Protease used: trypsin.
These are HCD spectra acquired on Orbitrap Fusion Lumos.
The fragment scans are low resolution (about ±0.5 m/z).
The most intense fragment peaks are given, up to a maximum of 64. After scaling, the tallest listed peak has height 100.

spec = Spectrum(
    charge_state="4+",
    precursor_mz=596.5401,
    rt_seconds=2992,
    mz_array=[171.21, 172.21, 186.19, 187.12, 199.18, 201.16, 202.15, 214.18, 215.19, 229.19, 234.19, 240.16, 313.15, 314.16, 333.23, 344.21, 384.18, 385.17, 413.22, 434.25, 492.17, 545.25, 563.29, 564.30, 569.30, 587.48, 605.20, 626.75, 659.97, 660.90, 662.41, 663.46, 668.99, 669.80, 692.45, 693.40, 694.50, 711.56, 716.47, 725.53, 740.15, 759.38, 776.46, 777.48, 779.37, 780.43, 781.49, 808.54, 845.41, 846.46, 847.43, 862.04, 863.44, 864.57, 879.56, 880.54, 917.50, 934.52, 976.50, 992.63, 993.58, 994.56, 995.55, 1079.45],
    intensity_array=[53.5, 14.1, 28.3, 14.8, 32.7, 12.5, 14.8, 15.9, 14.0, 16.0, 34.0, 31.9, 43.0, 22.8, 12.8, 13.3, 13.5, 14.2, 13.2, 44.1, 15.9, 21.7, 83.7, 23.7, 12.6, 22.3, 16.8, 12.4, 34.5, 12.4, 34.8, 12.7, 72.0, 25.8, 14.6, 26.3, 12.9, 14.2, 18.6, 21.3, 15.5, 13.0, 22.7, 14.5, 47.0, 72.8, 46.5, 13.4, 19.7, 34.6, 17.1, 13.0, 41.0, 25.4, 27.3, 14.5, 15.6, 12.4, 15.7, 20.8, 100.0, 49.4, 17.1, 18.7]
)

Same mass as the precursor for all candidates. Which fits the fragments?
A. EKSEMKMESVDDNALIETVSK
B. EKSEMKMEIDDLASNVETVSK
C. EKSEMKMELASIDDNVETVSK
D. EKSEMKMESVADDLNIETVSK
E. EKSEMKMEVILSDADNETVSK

Candidate B: EKSEMKMEIDDLASNVETVSK. b and y ions with a match: 8 for A, 12 for B, 9 for C, 7 for D and 10 for E.

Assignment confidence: 99%
Annotation:
993.58	b8+
563.29	y5+
668.99	b11++
994.56	b8+ M+1
434.25	y4+
863.44	y8+
662.41	y6+
846.46	b7-H2O+ or y8-NH3+
659.97	b11-H2O++
234.19	y2+
240.16	b2-H2O+
864.57	y8+ M+1
564.30	y5+ M+1
776.46	y7+
725.53	b12++
605.20	b5+
917.50	y9-NH3+
777.48	y7+ M+1
759.38	y7-NH3+
333.23	y3+
663.46	y6+ M+1
934.52	y9+